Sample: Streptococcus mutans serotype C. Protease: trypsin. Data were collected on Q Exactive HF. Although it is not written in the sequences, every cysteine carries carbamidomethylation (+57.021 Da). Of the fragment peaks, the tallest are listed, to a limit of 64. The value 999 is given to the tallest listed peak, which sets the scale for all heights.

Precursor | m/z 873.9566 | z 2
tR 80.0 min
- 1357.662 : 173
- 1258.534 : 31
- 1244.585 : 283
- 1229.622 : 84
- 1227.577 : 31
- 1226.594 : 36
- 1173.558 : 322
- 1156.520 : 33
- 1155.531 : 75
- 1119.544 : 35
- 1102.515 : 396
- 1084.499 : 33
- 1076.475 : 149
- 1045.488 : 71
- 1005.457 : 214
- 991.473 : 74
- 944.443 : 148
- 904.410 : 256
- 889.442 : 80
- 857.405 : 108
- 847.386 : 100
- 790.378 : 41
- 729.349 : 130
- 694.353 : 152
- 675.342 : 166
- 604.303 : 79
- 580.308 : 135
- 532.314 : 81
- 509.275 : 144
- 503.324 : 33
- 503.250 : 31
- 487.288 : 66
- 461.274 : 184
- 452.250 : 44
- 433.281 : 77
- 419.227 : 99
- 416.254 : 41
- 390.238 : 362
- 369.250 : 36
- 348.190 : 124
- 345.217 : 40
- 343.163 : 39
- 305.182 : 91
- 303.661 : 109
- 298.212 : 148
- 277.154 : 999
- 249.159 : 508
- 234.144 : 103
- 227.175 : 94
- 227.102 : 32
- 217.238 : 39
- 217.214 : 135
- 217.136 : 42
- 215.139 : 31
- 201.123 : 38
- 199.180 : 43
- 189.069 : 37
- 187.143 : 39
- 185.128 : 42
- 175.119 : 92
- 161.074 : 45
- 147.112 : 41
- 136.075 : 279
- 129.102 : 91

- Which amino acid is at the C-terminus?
  Lysine, written K.

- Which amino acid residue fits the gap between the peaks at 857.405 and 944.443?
  The step is 87.038; serine (S) has residue mass 87.032 and matches it.

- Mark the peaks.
  y1	147.112
y2	234.144
y3	305.182
y4	452.250
y5	509.275
y6	580.308
y7	694.353
y8	857.405
y9	944.443
y10	1045.488
y11	1102.515
y12	1173.558
y13	1244.585
y14	1357.662
b2	277.154
b3	390.238
b4	503.324
y1-H2O	129.102
y11-H2O	1084.499
y12-H2O	1155.531
y12-NH3	1156.520
y13-H2O	1226.594
y13-NH3	1227.577
a2	249.159
internal LA	185.128
internal IL-CO	199.180
internal IL	227.175
internal ILA	298.212
internal ILAA	369.250
internal YILA	461.274
imm(Y)	136.075

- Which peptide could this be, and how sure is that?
  IYILAAGTSYNAGFASK 99%
Apparently also in the isolation window: GMSGDELELHTFEVATGGDATAQER (3+, m/z 874.40): y1 175.119, b2 189.069, y5 604.303, y6 675.342, y8 847.386, y9 904.410, y10 1005.457